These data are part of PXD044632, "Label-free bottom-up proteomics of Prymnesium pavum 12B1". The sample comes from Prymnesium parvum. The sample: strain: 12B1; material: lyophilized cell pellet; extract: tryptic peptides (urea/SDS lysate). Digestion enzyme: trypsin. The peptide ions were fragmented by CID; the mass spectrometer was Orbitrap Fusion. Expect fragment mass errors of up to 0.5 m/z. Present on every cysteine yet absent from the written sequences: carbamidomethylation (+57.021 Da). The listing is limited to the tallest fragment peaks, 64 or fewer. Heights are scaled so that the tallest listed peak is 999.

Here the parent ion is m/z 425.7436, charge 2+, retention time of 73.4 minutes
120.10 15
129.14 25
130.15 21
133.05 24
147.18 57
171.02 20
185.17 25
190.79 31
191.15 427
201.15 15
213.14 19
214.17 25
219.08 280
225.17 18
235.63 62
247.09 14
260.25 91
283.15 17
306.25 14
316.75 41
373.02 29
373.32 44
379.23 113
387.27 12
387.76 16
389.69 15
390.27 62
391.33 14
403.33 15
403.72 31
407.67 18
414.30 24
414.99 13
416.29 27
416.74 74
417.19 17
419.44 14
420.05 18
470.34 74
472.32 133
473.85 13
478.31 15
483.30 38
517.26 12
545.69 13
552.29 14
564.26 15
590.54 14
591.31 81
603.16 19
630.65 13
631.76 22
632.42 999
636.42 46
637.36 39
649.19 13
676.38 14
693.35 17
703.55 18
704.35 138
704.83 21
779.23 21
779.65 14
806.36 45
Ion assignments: 147.18 y1 +K, 260.25 y2 +L, 373.32 y3 +L, 472.32 y4 +V, 632.42 y5 +C, 316.75 y5^2, 390.27 y6^2 +F, 219.08 b2 +AF, 379.23 b3 +C, 591.31 b5 +VL, 704.35 b6 +L, 129.14 y1-H2O, 191.15 a2, 416.74 precursor-H2O^2
Candidates, best first:
1) AFCVLLK - almost certain
PTMs: only the fixed ones
Calculated mass: 849.4782 Da
Mass error: -6.6 ppm
Explained intensity: 70%
Cleavages seen: 6 of 6
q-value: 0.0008
Protein match: Uncharacterized protein (AB1Y20_009101, A0AB34K402)
Position in protein: 604-610
Order not fixed by the main ion series: none